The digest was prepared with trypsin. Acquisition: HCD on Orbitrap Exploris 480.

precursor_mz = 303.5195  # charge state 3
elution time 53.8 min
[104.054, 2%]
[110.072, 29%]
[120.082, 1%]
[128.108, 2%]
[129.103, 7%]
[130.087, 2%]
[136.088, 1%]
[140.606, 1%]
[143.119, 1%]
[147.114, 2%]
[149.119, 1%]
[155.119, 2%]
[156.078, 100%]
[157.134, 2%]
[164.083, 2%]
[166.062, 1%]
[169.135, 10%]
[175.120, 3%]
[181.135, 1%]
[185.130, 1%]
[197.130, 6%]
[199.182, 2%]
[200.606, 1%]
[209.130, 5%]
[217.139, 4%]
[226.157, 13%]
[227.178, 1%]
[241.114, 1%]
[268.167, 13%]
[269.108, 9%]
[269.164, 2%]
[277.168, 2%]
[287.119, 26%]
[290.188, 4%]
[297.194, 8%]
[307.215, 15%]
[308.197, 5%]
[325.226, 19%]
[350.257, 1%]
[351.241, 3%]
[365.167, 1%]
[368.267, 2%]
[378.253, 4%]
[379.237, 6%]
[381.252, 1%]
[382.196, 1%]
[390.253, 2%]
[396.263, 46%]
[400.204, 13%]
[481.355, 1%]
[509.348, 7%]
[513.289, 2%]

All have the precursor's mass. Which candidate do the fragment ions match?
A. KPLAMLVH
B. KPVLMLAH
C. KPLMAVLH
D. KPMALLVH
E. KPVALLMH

E
Tally of matched b and y ions: 2 for A, 3 for B, 3 for C, 2 for D and 9 for E.

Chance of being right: 99%
Assignments:
immonium M 104.054
immonium H 110.072
y1 156.078
int. AL-CO 157.134
int. PV-CO 169.135
int. AL 185.130
int. PV 197.130
int. LL-CO 199.182
y3++ 200.606
b2-NH3 209.130
b2 226.157
int. LL 227.178
int. PVA 268.167
y2-H2O 269.108
y2 287.119
b3-H2O 307.215
b3-NH3 308.197
b3 325.226
a4 368.267
b4-H2O 378.253
b4-NH3 379.237
int. PVAL 381.252
y3-H2O 382.196
b4 396.263
y3 400.204
a5 481.355
b5 509.348
y4 513.289